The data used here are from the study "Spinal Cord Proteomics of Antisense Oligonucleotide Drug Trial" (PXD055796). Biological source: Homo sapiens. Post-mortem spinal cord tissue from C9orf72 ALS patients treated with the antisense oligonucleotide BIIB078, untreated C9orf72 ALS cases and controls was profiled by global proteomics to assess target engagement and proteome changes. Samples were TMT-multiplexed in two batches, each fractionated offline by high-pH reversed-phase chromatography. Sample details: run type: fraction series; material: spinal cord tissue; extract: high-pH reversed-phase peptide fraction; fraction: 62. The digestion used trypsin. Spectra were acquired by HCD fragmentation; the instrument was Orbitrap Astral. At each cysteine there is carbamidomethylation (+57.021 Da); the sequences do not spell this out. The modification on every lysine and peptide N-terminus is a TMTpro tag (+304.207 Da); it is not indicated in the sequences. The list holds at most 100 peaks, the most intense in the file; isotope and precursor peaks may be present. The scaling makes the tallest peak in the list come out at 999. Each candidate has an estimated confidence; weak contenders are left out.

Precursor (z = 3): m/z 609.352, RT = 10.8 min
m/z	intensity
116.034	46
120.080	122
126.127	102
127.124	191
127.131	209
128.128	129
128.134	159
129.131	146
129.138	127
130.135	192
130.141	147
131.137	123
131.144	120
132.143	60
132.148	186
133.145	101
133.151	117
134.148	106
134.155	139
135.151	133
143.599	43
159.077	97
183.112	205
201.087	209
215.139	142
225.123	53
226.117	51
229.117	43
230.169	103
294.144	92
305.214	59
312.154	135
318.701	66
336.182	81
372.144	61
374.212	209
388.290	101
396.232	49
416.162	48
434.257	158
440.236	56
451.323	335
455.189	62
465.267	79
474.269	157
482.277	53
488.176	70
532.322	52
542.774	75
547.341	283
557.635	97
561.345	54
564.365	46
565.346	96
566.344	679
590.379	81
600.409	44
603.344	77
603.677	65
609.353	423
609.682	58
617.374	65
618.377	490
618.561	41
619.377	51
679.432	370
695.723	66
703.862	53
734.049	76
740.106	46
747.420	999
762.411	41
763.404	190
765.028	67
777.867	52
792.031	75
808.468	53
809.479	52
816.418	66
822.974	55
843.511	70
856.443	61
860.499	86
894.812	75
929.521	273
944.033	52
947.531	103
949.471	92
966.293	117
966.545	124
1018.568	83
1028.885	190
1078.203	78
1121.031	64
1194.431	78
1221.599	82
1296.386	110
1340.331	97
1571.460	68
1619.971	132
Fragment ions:
451.323: y1 +K
566.344: y2 +D
679.432: y3 +L
808.468: y4 +E
966.545: y6 +SA
434.257: b1 +E
547.341: b2 +L
618.377: b3 +A
747.420: b4 +E
860.499: b5 +L
947.531: b6 +S
1018.568: b7 +A
396.232: y4-17^2
929.521: b6-18
590.379: a3
603.344: precursor-18^3
609.353: precursor^3
159.077: SA internal
201.087: AE internal
229.117: LD internal
305.214: whole tag
126.127: reporter
127.124: reporter
127.131: reporter
128.128: reporter
128.134: reporter
129.131: reporter
129.138: reporter
130.135: reporter
130.141: reporter
131.137: reporter
131.144: reporter
132.143: reporter
132.148: reporter
133.145: reporter
133.151: reporter
134.148: reporter
134.155: reporter
135.151: reporter
603.677: precursor-18^3 iso1
619.377: b3 iso1
Rank 1: ELAELSAELDK (99%)
Bonds covered: 10 of 10
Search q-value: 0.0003
Source protein: Vinexin (SORBS3, O60504)
Position in protein: 278-288
Protein's organism: Homo sapiens
Precursor neutral mass: 1825.034 Da
Order taken from the database: none